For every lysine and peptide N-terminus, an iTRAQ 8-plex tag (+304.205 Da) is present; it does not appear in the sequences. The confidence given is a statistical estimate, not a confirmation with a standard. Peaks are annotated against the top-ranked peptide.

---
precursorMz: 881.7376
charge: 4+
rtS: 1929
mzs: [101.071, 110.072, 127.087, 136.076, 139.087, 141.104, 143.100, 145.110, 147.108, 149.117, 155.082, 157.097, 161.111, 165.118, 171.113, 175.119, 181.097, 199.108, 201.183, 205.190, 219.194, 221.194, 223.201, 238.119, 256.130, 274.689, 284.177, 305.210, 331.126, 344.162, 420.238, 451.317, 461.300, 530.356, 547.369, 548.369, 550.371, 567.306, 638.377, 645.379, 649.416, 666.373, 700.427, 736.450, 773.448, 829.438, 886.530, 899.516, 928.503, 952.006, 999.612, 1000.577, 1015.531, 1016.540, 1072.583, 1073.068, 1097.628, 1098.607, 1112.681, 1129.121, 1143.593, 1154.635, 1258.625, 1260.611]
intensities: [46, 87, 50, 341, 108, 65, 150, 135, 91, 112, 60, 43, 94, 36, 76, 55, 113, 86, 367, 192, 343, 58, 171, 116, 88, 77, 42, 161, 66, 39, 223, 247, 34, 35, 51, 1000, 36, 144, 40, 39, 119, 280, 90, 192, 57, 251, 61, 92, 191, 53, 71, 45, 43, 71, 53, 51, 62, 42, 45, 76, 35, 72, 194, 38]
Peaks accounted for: 101.071 immonium Q, 127.087 GP-CO internal, 136.076 immonium Y, 155.082 GP internal, 171.113 LG internal, 181.097 PT-H2O internal, 199.108 PT internal, 238.119 GPT-H2O internal, 256.130 GPT internal, 274.689 y2++, 305.210 intact tag, 331.126 SQD internal, 420.238 b1, 451.317 y1, 530.356 y2-H2O, 548.369 y2, 567.306 b2, 638.377 a3, 649.416 y3, 666.373 b3, 736.450 y4, 773.448 QDPK internal, 829.438 b4, 886.530 PKDQL internal, 899.516 y5, 928.503 b5, 952.006 b11++, 999.612 PKDQLL internal, 1015.531 b6, 1072.583 b13++, 1097.628 y7, 1129.121 b14++, 1143.593 b7, 1154.635 y8, 1258.625 b8
Candidates:
1. DFVYVSQDPKDQLLLGPTYSTPK: 99%
Modifications: only the fixed ones
Formula: C141[13C]21H255N36[15N]3O47
Calculated monoisotopic mass: 3522.9378 Da
Precursor error: -4.7 ppm
Share of listed intensity explained: 64%
Observed mass: 3522.921 Da
Order not shown by the fragments: P9-D11, Q12-L13, P17-T18

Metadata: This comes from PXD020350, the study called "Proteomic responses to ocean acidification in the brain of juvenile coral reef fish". Taxonomy: Acanthochromis polyacanthus. Recorded for this sample: material: whole brain; time: juvenile, 5 weeks old; extract: protein, tryptic peptides, SCX fractionated; mixed channels: control and elevated CO2 (short-term, long-term, inter-generational) for sensitive and tolerant parental phenotypes. The enzyme used for digestion was trypsin. The mass spectrometer used for acquisition was Q Exactive HF.